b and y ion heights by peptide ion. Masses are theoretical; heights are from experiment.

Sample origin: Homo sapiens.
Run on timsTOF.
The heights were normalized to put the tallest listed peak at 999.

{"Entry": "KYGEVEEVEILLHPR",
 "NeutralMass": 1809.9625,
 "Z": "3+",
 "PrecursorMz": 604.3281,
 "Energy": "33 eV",
 "mz": [292.166, 374.745, 409.231, 478.230, 522.315, 577.298, 635.399, 706.341, 748.483, 835.383, 877.525, 934.452, 976.594, 1063.494, 1234.679],
 "intensity": [324, 489, 723, 434, 317, 627, 799, 531, 503, 999, 365, 448, 317, 241, 158],
 "assignment": ["b2", "y6^2", "y3", "b4", "y4", "b5", "y5", "b6", "y6", "b7", "y7", "b8", "y8", "b9", "y10"]}

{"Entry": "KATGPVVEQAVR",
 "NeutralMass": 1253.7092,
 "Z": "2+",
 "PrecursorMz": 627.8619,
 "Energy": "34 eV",
 "mz": [274.187, 301.187, 358.208, 473.283, 554.330, 602.326, 653.398, 701.394, 800.462, 897.515, 910.499, 954.537, 981.536, 1055.584, 1080.605, 1126.621],
 "intensity": [216, 633, 467, 999, 244, 719, 208, 460, 496, 374, 439, 676, 273, 776, 137, 381],
 "assignment": ["y2", "b3", "b4", "y4", "b6", "y5", "b7", "y6", "y7", "y8", "b9", "y9", "b10", "y10", "b11", "y11"]}

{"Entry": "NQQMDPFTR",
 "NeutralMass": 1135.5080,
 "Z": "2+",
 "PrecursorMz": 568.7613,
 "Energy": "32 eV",
 "mz": [243.109, 371.167, 423.235, 520.288, 635.315, 766.355, 894.414],
 "intensity": [272, 333, 154, 999, 282, 154, 215],
 "assignment": ["b2", "b3", "y3", "y4", "y5", "y6", "y7"]}

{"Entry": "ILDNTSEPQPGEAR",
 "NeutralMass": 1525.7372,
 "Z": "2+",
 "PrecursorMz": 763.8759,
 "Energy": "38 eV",
 "mz": [227.175, 432.220, 456.245, 529.273, 644.325, 657.331, 754.384, 773.368, 883.427, 970.459, 1071.506, 1095.532, 1185.549, 1300.576, 1413.661],
 "intensity": [999, 582, 472, 955, 944, 571, 922, 955, 571, 758, 812, 911, 823, 450, 549],
 "assignment": ["b2", "y4", "b4", "y5", "b6", "y6", "y7", "b7", "y8", "y9", "y10", "b10", "y11", "y12", "y13"]}

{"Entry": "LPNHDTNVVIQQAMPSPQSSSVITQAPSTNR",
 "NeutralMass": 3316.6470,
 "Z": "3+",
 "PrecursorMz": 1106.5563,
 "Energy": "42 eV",
 "mz": [390.210, 495.754, 574.294, 577.273, 616.325, 645.331, 715.873, 773.390, 781.393, 786.902, 792.363, 874.438, 878.945, 891.432, 944.465, 985.991, 987.522, 990.500, 1044.013, 1086.590, 1108.042, 1116.539, 1214.118, 1231.643],
 "intensity": [430, 532, 204, 387, 414, 430, 553, 161, 999, 328, 172, 301, 210, 183, 532, 258, 408, 220, 333, 193, 172, 301, 156, 301],
 "assignment": ["y3", "b9^2", "y5", "b5", "b11^2", "y6", "b13^2", "y7", "b14^2", "y15^2", "b7", "y8", "y17^2", "b8", "y18^2", "b18^2", "y9", "b9", "y20^2", "y10", "y21^2", "b21^2", "y23^2", "b11"]}

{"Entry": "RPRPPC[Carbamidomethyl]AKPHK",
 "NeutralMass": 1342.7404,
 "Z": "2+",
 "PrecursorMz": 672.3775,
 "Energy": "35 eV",
 "mz": [254.161, 284.172, 381.224, 835.436, 934.493, 963.531, 1090.594],
 "intensity": [577, 552, 999, 341, 276, 341, 309],
 "assignment": ["b2", "y2", "y3", "b7", "y8", "b8", "y9"]}

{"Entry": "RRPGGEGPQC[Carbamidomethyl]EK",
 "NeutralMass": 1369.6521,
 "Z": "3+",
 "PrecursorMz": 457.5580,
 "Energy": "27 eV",
 "mz": [331.152, 355.688, 436.186, 468.244, 548.259, 564.245, 607.783, 612.781, 661.297, 718.319, 807.422, 904.383, 935.481],
 "intensity": [432, 485, 382, 999, 251, 539, 115, 436, 181, 238, 193, 210, 86],
 "assignment": ["y5^2", "b7^2", "y3", "b9^2", "b10^2", "y4", "y11^2", "b11^2", "y5", "y6", "b8", "y8", "b9"]}

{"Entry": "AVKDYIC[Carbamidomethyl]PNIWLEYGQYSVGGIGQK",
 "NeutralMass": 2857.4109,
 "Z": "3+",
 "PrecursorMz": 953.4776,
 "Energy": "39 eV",
 "mz": [289.153, 332.193, 445.277, 502.298, 531.258, 547.285, 559.320, 577.298, 587.800, 628.817, 658.388, 680.840, 690.382, 737.382, 745.420, 749.880, 801.903, 850.413, 883.435, 908.484, 947.466, 1005.010, 1036.542, 1093.564, 1150.556, 1174.593, 1179.067, 1223.099, 1256.627, 1360.672, 1498.754],
 "intensity": [442, 251, 360, 313, 999, 353, 367, 150, 503, 279, 156, 245, 360, 353, 401, 428, 442, 469, 530, 564, 639, 449, 496, 61, 550, 462, 367, 353, 517, 136, 347],
 "assignment": ["b5^2", "y3", "y4", "y5", "b9^2", "y11^2", "y6", "b5", "b10^2", "y12^2", "y7", "b11^2", "b6", "b12^2", "y8", "y14^2", "b13^2", "b7", "b14^2", "y9", "b8", "y18^2", "y10", "y11", "b19^2", "b10", "b20^2", "y21^2", "y12", "b11", "y14"]}